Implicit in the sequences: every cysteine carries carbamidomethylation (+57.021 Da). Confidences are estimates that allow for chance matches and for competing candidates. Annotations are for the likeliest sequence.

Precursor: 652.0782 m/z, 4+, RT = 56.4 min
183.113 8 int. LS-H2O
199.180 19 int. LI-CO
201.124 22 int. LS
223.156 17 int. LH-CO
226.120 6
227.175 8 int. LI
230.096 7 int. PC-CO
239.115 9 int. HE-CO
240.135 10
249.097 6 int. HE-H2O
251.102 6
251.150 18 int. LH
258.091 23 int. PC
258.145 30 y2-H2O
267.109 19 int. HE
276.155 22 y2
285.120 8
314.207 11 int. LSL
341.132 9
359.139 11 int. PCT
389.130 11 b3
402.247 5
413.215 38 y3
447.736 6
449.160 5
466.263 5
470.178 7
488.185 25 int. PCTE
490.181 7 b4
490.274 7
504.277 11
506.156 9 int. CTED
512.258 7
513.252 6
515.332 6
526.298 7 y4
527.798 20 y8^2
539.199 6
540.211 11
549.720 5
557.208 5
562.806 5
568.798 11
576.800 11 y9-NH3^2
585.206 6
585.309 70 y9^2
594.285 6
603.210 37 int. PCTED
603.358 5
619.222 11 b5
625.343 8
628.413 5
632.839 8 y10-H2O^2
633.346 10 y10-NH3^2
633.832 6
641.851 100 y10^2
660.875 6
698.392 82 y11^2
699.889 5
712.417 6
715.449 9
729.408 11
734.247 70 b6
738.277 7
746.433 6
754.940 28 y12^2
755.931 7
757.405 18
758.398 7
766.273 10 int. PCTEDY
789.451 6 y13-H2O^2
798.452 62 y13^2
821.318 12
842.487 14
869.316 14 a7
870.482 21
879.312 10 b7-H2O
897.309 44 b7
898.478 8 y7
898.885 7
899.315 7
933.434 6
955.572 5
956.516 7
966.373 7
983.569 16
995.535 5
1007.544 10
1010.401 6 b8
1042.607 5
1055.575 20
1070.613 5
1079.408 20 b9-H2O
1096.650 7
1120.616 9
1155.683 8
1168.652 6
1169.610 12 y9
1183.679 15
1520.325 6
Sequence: MPCTEDYLSLILN[Deamidated]RLCVLHEK
Confidence: 80%
Competing matches: MPCTEDYLSLILNR[Deamidated]LCVLHEK (5%)
The doubt is over which residue is modified.
From protein: Albumin (ALB, P02769); Protein's organism: Bos taurus; Precursor neutral mass: 2604.284 Da

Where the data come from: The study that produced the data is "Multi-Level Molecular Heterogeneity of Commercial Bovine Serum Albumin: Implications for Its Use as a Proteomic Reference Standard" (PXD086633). Species of origin: Bos taurus. The sample: material: commercial serum albumin preparation; commercial source: Merck-Sigma; extract: reduced, carbamidomethylated, trypsin digest. Proteolytic enzyme: trypsin. The mass spectrometer used was Q Exactive, with HCD as the fragmentation method.